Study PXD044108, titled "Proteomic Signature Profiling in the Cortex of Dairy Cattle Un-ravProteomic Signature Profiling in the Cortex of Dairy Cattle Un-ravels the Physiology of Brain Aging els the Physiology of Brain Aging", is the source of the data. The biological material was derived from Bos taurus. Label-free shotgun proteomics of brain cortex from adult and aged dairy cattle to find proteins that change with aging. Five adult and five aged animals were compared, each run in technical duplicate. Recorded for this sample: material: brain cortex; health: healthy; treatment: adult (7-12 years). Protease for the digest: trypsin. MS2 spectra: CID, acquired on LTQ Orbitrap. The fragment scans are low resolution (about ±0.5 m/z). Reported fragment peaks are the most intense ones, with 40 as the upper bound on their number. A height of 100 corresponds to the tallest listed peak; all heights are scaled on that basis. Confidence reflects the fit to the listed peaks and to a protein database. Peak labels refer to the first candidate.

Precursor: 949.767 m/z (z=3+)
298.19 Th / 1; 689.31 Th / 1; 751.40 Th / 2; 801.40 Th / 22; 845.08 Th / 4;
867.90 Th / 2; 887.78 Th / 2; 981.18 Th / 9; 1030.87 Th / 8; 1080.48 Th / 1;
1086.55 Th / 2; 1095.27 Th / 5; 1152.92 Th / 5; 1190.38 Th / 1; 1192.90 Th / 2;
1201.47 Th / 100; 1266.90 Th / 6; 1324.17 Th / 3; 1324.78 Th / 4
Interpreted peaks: 1201.47 -> y20++ | 981.18 -> y16++ | 1030.87 -> y17++ | 1266.90 -> y21++ | 1152.92 -> y19++ | 1095.27 -> y18++ | 845.08 -> y21+++ | 1324.17 -> y22++ | 867.90 -> y14++
Sequence: EADMPDEVNIDELLELESEEERSR (90%)
PTMs: none
Molecular formula: C116H187N31O50S
Theoretical neutral mass: 2846.2764 Da
Cleavages seen: 8 of 23
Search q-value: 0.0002
Measured neutral mass: 2846.279 Da